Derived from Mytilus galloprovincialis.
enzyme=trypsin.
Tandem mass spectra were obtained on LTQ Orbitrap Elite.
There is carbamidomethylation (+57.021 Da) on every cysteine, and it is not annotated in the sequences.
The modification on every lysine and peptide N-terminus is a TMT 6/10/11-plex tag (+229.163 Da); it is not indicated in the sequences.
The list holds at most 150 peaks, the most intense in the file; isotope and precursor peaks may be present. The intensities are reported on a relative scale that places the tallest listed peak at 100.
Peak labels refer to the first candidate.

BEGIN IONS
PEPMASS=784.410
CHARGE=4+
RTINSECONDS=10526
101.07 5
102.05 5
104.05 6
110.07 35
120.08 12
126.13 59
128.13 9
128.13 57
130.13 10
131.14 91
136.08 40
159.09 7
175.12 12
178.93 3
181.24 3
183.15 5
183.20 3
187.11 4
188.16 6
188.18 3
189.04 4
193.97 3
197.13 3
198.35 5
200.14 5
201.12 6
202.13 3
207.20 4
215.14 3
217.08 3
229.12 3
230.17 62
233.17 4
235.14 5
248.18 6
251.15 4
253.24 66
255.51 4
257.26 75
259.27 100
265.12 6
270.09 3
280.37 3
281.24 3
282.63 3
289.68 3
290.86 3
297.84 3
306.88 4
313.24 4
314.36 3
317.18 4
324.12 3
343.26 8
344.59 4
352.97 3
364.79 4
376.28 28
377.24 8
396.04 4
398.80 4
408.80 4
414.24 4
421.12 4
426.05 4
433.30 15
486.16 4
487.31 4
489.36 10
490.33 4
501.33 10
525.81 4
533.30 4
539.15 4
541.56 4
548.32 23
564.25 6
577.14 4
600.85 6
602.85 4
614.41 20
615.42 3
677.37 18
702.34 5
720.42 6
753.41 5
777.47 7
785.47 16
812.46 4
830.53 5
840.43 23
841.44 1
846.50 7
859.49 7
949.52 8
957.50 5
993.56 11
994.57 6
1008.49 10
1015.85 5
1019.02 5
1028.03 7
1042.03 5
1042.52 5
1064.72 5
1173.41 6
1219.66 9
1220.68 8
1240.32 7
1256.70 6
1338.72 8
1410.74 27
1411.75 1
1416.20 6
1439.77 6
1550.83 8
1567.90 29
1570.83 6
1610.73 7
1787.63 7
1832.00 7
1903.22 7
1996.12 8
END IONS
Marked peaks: 102.05 is immonium E; 104.05 is immonium M; 126.13 is reporter; 128.13 is reporter; 128.13 is reporter; 130.13 is reporter; 131.14 is reporter; 136.08 is immonium Y; 230.17 is whole tag; 343.26 is b(1); 376.28 is y(1); 433.30 is y(2); 501.33 is b(3); 548.32 is y(3); 614.41 is b(4); 615.42 is b(4) M+1; 677.37 is y(4); 777.47 is b(5); 840.43 is y(5); 841.44 is y(5) M+1; 1042.03 is b(17)++
ID: LSAIYGGTYMLDRPDAEIVYEDGK
Estimated confidence: 0.90
Elemental formula: C135[13C]8H222N30[15N]2O44S | Theoretical neutral mass: 3133.6047 Da | Cleavages seen: 10 of 23 | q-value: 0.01 | Source protein: Rab GDP dissociation inhibitor (MGAL_10B006587, A0A8B6BG90) | Location: 240-263 | Taxon: Mytilus galloprovincialis | Measured neutral mass: 3133.611 Da